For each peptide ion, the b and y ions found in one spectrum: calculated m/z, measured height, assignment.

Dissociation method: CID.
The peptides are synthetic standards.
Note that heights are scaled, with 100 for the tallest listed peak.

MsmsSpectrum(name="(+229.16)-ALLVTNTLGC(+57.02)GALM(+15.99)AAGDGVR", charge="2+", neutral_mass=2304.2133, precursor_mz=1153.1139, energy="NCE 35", data=[(331.209,20,"y3"),(414.291,30,"b2"),(503.257,10,"y5"),(527.375,60,"b3"),(574.294,10,"y6"),(626.444,60,"b4"),(645.331,20,"y7"),(727.492,30,"b5"),(841.534,40,"b6"),(905.451,20,"y9"),(942.582,30,"b7"),(1033.510,20,"y11"),(1055.666,50,"b8"),(1112.688,100,"b9"),(1193.540,10,"y12"),(1250.562,60,"y13"),(1272.718,20,"b10"),(1363.646,30,"y14"),(1400.777,30,"b12"),(1464.693,20,"y15"),(1513.861,30,"b13"),(1578.736,30,"y16"),(1660.896,10,"b14"),(1679.784,60,"y17"),(1778.852,20,"y18"),(1802.971,10,"b16"),(1891.936,10,"y19"),(1975.019,40,"b18")])

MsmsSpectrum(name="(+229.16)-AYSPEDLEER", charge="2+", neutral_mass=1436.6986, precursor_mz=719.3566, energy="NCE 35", data=[(301.207,12,"b1"),(304.162,37,"y2"),(433.204,1,"y3"),(444.209,1,"y7++"),(464.271,19,"b2"),(546.288,77,"y4"),(551.303,25,"b3"),(648.355,1,"b4"),(661.315,19,"y5"),(777.398,16,"b5"),(790.358,1,"y6"),(887.411,16,"y7"),(892.425,100,"b6"),(974.443,16,"y8"),(1005.509,12,"b7"),(1134.552,48,"b8"),(1137.506,20,"y9"),(1263.594,17,"b9")])

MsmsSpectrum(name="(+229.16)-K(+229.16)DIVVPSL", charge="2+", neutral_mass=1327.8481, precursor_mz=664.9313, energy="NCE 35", data=[(219.134,1,"y2"),(316.187,19,"y3"),(415.255,3,"y4"),(457.807,35,"b4++"),(507.342,100,"b5++"),(555.868,5,"b6++"),(587.428,1,"b1"),(599.384,8,"b7++"),(627.408,1,"y6"),(702.455,5,"b2"),(815.539,2,"b3"),(914.608,12,"b4"),(1013.676,53,"b5")])

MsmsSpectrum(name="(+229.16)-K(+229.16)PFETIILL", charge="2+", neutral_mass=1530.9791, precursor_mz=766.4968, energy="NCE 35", data=[(480.800,3,"b4++"),(531.323,10,"b5++"),(587.428,51,"b1"),(644.407,100,"b7++"),(701.444,66,"y6"),(945.566,1,"y8"),(1174.724,4,"b6"),(1287.808,2,"b7")])

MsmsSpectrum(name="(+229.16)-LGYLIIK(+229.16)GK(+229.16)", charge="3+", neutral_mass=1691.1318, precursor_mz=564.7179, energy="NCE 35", data=[(188.642,1,"y1++"),(343.254,25,"b1"),(376.276,9,"y1"),(400.276,15,"b2"),(433.297,36,"y2"),(452.323,43,"y4++"),(508.865,20,"y5++"),(630.428,41,"b7++"),(646.939,20,"y7++"),(658.939,10,"b8++"),(675.450,100,"y8++"),(676.423,34,"b4"),(789.507,22,"b5"),(790.555,21,"y3"),(902.591,9,"b6"),(903.639,12,"y4"),(1016.723,2,"y5")])

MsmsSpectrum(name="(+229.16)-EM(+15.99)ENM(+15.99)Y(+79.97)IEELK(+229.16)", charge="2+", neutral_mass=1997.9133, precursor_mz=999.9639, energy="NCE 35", data=[(359.213,35,"b1"),(376.276,100,"y1"),(489.360,84,"y2"),(506.248,13,"b2"),(552.283,1,"y6++"),(618.402,59,"y3"),(635.291,41,"b3"),(747.445,46,"y4"),(749.334,29,"b4"),(820.861,2,"y10++"),(860.529,29,"y5"),(896.369,66,"b5"),(1103.559,22,"y6"),(1139.399,10,"b6"),(1250.594,23,"y7"),(1252.483,14,"b7"),(1364.637,53,"y8"),(1381.525,23,"b8"),(1493.680,5,"y9"),(1510.568,40,"b9"),(1623.652,48,"b10"),(1640.715,21,"y10")])

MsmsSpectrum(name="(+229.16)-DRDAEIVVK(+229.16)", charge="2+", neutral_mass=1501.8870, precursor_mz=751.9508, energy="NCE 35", data=[(345.197,6,"b1"),(376.276,31,"y1"),(475.344,16,"y2"),(501.298,10,"b2"),(514.782,3,"b7++"),(564.317,2,"b8++"),(574.413,11,"y3"),(579.856,100,"y8++"),(616.325,25,"b3"),(687.497,28,"y4"),(816.539,26,"y5"),(887.576,35,"y6"),(929.489,7,"b6"),(1002.603,16,"y7"),(1028.557,14,"b7"),(1127.626,22,"b8"),(1158.704,5,"y8")])

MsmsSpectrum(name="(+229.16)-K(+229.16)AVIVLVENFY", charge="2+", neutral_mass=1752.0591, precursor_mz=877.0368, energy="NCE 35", data=[(329.150,4,"y2"),(443.193,1,"y3"),(485.347,30,"b5++"),(541.889,49,"b6++"),(572.235,2,"y4"),(587.428,5,"b1"),(591.423,53,"b7++"),(655.944,72,"b8++"),(658.465,4,"b2"),(671.304,2,"y5"),(712.966,95,"b9++"),(757.534,20,"b3"),(784.388,5,"y6"),(786.500,100,"b10++"),(870.618,2,"b4"),(969.686,18,"b5"),(996.540,2,"y8"),(1082.770,17,"b6"),(1181.839,19,"b7"),(1310.881,9,"b8"),(1424.924,2,"b9")])

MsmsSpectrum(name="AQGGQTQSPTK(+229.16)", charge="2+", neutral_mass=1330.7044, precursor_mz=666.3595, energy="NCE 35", data=[(257.124,3,"b3"),(314.146,1,"b4"),(376.276,12,"y1"),(442.204,6,"b5"),(445.761,3,"y6++"),(477.323,12,"y2"),(509.790,8,"y7++"),(538.301,2,"y8++"),(543.252,25,"b6"),(566.812,13,"y9++"),(574.376,100,"y3"),(630.841,19,"y10++"),(661.408,46,"y4"),(758.343,22,"b8"),(789.467,28,"y5"),(855.396,1,"b9"),(890.514,27,"y6"),(956.443,3,"b10"),(1018.573,5,"y7"),(1075.594,4,"y8"),(1132.616,7,"y9")])

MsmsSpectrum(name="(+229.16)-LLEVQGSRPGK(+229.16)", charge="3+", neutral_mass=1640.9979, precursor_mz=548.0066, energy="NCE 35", data=[(188.642,3,"y1++"),(265.679,11,"y3++"),(343.254,15,"b1"),(343.729,5,"y4++"),(376.276,12,"y1"),(387.245,2,"y5++"),(415.756,6,"y6++"),(433.297,11,"y2"),(456.338,14,"b2"),(479.785,5,"y7++"),(529.319,76,"y8++"),(530.350,100,"y3"),(556.835,17,"b8++"),(585.381,50,"b3"),(593.841,15,"y9++"),(633.872,2,"b10++"),(650.383,56,"y10++"),(684.449,18,"b4"),(812.508,15,"b5"),(830.505,3,"y6"),(869.529,5,"b6"),(956.561,5,"b7"),(958.563,3,"y7")])

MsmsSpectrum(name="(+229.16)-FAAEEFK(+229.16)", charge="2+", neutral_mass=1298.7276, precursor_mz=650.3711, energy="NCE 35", data=[(376.276,52,"y1"),(377.239,75,"b1"),(448.276,72,"b2"),(519.313,63,"b3"),(523.344,96,"y2"),(652.387,2,"y3"),(777.398,86,"b5"),(781.429,52,"y4"),(852.466,77,"y5"),(923.504,100,"y6"),(924.466,58,"b6")])